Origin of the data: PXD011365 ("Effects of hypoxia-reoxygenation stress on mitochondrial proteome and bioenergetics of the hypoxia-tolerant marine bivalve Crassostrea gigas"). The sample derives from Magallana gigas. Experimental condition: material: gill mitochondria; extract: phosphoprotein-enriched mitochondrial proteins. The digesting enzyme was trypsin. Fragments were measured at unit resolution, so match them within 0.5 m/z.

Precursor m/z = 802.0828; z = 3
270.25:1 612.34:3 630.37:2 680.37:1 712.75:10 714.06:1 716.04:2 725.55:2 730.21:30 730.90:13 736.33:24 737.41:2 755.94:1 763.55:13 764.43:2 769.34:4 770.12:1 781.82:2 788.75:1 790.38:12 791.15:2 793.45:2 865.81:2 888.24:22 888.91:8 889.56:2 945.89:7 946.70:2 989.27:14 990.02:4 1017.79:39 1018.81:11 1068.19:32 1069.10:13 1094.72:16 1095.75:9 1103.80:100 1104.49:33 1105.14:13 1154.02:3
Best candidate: VVATGSDPLNEEERNLLSVAYK [90%]
Mods: none; Molecular formula: C104H170N28O37; Backbone bonds with an ion: 7 of 21
Peak labels:
612.34 b7-H2O+
630.37 b7+
712.75 y19+++
730.21 y20-H2O+++
736.33 y20+++
769.34 y21+++
888.24 y15++
889.56 y8-H2O+
945.89 y16++
989.27 y17++
1017.79 y18++
1068.19 y19++
1094.72 y20-H2O++
1103.80 y20++